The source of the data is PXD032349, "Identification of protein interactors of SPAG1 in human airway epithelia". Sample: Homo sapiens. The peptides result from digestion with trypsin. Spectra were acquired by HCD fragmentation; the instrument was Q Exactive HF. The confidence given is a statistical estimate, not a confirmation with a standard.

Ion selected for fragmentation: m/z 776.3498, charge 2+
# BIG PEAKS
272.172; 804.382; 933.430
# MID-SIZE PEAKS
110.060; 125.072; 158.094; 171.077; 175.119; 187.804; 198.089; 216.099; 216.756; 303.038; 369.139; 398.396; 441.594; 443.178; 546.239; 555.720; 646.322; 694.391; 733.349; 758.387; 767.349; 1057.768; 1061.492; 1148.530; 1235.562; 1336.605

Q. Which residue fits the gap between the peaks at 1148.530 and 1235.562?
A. The step is 87.032; serine (S) has residue mass 87.032 and matches it.

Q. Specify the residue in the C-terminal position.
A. The residue is arginine (R).

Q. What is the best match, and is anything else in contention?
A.
1. QSTSSQEASSASEPR (0.99)

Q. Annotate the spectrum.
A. y1-NH3 158.094, y1 175.119, b2-H2O 198.089, b2 216.099, y2 272.172, y6 646.322, y7 733.349, parent-H2O++ 767.349, y8 804.382, y9 933.430, y10 1061.492, y11 1148.530, y12 1235.562, y13 1336.605

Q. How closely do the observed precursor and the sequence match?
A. The deviation from the calculated m/z of 776.3477 is +2.7 ppm.

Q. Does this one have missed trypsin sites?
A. Missed sites: 0.

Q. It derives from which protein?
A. Protein cordon-bleu (COBL, O75128), residues 999 to 1013.